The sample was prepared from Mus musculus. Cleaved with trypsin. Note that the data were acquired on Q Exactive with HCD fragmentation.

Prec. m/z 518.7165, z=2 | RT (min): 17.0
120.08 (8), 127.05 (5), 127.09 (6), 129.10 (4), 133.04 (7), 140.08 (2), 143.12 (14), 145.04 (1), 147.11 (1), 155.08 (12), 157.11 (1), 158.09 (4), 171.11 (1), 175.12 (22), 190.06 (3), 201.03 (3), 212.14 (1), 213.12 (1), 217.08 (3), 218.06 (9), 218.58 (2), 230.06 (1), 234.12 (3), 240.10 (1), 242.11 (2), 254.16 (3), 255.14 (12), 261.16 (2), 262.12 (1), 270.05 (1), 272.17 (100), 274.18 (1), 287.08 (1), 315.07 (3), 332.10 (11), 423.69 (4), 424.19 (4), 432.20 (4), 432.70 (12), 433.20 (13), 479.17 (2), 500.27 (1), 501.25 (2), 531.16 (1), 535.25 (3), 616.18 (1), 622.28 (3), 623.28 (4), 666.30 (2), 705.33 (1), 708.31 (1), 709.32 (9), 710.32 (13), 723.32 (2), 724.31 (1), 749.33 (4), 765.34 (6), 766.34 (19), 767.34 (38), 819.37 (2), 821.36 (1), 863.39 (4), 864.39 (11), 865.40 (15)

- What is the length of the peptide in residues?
  The peptide is 9 residues long.

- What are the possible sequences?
  C[Carbamidomethyl]GNFNGDPR [98%]

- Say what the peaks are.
  y(1) 175.12; y(2) 272.17; y(6) 705.33; y(7) 819.37; b(2) 218.06; b(3) 332.10; b(4) 479.17; y(1)-H2O 157.11; y(1)-NH3 158.09; y(2)-H2O 254.16; y(2)-NH3 255.14; b(3)-NH3 315.07; a(1) 133.04; a(2) 190.06; internal-NF-CO 234.12; internal-NF 262.12; immonium F 120.08

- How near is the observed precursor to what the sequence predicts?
  Theory gives m/z 518.7169; the error is then -0.8 ppm.

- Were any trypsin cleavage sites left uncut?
  None.

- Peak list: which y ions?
  y1, y2, y6 and y7.